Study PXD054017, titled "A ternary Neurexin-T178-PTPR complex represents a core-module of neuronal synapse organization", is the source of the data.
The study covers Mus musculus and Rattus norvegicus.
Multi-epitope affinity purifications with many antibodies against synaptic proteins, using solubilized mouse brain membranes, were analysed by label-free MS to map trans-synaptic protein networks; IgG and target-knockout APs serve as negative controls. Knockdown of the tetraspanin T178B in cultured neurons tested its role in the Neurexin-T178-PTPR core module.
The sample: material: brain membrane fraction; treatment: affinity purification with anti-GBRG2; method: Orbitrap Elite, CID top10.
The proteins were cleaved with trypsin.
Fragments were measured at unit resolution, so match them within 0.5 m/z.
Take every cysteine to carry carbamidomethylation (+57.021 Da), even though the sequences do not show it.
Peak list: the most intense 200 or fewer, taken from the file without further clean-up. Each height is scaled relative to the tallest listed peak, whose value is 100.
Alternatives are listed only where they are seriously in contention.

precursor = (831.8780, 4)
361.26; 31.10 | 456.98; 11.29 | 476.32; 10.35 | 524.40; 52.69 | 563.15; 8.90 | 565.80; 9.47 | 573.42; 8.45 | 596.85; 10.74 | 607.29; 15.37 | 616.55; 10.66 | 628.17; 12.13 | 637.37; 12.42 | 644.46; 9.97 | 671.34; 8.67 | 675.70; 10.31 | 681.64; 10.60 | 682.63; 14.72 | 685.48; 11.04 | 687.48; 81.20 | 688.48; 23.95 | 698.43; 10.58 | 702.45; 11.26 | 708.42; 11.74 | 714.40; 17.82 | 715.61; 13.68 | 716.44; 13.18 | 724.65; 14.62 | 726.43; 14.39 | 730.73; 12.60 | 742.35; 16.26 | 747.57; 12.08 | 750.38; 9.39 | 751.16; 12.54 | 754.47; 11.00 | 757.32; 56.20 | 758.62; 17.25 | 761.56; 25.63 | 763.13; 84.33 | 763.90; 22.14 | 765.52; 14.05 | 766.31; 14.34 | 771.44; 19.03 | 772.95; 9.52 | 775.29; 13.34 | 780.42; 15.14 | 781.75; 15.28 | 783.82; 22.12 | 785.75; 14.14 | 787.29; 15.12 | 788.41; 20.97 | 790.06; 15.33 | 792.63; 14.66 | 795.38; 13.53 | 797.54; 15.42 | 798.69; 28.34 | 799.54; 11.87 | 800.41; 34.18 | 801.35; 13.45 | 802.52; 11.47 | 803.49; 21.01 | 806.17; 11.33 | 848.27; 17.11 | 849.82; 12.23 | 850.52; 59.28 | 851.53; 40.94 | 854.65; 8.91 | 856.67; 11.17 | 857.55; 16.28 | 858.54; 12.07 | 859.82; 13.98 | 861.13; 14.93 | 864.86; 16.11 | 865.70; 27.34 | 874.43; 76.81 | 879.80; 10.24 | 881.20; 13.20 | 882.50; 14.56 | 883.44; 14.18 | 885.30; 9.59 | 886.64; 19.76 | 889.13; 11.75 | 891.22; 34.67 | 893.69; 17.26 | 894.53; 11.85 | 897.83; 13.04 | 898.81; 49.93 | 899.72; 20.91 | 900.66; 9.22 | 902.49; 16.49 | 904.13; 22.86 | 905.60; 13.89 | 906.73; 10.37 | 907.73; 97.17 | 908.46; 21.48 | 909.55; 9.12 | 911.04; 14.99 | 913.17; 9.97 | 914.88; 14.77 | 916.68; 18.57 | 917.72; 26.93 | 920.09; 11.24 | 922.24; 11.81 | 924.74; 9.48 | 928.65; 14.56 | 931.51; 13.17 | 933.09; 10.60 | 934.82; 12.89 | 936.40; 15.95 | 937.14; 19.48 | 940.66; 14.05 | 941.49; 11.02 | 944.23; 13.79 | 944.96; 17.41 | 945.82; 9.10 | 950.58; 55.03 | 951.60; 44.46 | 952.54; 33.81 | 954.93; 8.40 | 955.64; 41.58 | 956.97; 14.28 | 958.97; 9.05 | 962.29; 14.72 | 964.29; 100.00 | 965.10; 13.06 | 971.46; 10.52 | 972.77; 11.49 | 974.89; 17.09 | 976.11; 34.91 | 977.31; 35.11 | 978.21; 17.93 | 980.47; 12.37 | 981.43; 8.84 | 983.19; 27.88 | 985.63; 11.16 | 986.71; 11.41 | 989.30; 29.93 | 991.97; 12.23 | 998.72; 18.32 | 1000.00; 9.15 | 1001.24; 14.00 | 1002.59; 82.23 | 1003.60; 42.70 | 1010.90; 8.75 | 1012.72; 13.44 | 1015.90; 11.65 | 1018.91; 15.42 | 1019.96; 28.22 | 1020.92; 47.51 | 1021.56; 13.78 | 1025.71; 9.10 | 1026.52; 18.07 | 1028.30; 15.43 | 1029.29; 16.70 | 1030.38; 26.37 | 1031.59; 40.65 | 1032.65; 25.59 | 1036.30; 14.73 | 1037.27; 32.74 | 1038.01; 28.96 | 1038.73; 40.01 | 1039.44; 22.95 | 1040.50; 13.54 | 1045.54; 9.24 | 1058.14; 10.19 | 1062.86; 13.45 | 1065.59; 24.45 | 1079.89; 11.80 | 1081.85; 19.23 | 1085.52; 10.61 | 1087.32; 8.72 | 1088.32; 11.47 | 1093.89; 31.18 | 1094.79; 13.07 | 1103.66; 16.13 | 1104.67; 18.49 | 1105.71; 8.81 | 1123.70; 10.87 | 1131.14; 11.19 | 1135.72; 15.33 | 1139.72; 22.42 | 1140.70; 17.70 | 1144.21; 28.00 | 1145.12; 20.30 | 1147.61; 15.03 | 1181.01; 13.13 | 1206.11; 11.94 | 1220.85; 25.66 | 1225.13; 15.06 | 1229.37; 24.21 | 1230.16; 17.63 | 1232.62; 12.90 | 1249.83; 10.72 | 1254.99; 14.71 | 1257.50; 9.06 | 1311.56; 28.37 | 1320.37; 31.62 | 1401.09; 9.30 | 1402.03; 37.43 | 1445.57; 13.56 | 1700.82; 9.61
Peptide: LTEDVLADDRDDYEYLMQTSTYYYSVR
Probability correct: 0.99
Other possibilities: -
PTMs: none
Chemical formula: C146H214N34O53S
Calculated monoisotopic mass: 3323.4816 Da
Matched intensity: 19%
Backbone bonds with an ion: 11 of 26
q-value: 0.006
Observed mass: 3323.483 Da
Order not fixed by the main ion series: L1-D8, D9-Y13, E14-Y15, M17-Q18, S25-R27
Interpreted peaks: 361.26 y3, 524.40 y4, 687.48 y5, 688.48 y5 isotope, 761.56 b13²⁺, 850.52 y6, 851.53 y6 isotope, 857.55 b8, 902.49 y14²⁺, 907.73 b15²⁺, 951.60 y7, 952.54 y7 isotope, 964.29 b16²⁺, 1038.73 y8, 1093.89 b18²⁺, 1139.72 y9, 1140.70 y9 isotope, 1144.21 b19²⁺